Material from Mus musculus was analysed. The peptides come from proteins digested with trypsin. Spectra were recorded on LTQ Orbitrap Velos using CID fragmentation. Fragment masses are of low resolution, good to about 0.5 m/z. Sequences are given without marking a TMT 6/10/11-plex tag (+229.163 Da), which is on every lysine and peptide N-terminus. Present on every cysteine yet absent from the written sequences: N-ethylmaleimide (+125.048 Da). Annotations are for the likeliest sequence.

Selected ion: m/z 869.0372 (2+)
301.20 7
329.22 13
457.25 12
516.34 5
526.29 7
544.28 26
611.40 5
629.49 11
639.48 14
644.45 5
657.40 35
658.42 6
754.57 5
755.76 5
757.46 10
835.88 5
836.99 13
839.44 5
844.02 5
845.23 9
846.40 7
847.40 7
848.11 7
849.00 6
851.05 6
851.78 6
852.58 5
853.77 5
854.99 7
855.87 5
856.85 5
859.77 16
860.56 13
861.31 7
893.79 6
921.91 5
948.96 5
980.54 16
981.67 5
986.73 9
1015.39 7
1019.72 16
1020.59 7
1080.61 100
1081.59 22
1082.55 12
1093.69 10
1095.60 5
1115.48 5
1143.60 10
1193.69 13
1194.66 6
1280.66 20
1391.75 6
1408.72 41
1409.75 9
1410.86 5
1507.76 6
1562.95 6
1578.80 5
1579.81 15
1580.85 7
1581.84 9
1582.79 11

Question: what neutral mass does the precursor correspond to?
The value is 1736.060 Da, the product of (m/z − 1.00728) and 2.

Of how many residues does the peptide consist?
Length: 14 residues.

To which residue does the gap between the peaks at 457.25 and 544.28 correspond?
Gap: 87.03 | Match: serine (S) | Residue mass: 87.03

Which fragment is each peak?
y6 = 644.45 | y7 +L = 757.46 | y10 +PLL = 1080.61 | y11 +L = 1193.69 | y12 +S = 1280.66 | y13 +Q = 1408.72 | b1 +V = 329.22 | b2 +Q = 457.25 | b3 +S = 544.28 | b4 +L = 657.40 | b5 +P = 754.57 | b7 +LL = 980.54 | b8 +L = 1093.69 | b13 = 1562.95 | y13-NH3 = 1391.75 | b3-H2O = 526.29 | b4-H2O = 639.48 | a1 = 301.20 | a3 = 516.34 | a4 = 629.49 | a6 = 839.44 | parent-H2O++ = 859.77 | b4 M+1 = 658.42 | b7 M+1 = 981.67 | y10 M+1 = 1081.59 | y11 M+1 = 1194.66 | y13 M+1 = 1409.75

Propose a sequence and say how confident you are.
VQSLPLLLNQAGVR
Confidence: almost certain, 99%

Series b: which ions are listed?
b1, b2, b3, b4, b5, b7, b8 and b13.

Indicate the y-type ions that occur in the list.
y6, y7, y10, y11, y12 and y13.

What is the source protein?
N-sulfoglucosamine sulfohydrolase (Sgsh, Q9JHK6), residues 104 to 117.